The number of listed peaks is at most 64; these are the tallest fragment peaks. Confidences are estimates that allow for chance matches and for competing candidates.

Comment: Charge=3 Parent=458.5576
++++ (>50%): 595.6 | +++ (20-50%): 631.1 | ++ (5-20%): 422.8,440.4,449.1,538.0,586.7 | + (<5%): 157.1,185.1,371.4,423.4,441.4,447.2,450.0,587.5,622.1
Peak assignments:
595.6: y9++
631.1: y10++
538.0: y8++
422.8: y6++
185.1: b2
157.1: a2
Best match: LADTENKYYEK [90%]
PTMs: none
Chemical formula: C61H92N14O22
Mass error: -0.1 ppm
Bond coverage: 4 of 10
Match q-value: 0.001
Neutral mass: 1372.651 Da
Residues whose order the peaks leave open: T4-E5, N6-K11

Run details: Organisms in this study: Bathymodiolus thermophilus and Bathymodiolus azoricus. Sample conditions: material: gill tissue. Enzyme: trypsin. The fragment scans are low resolution (about ±0.5 m/z).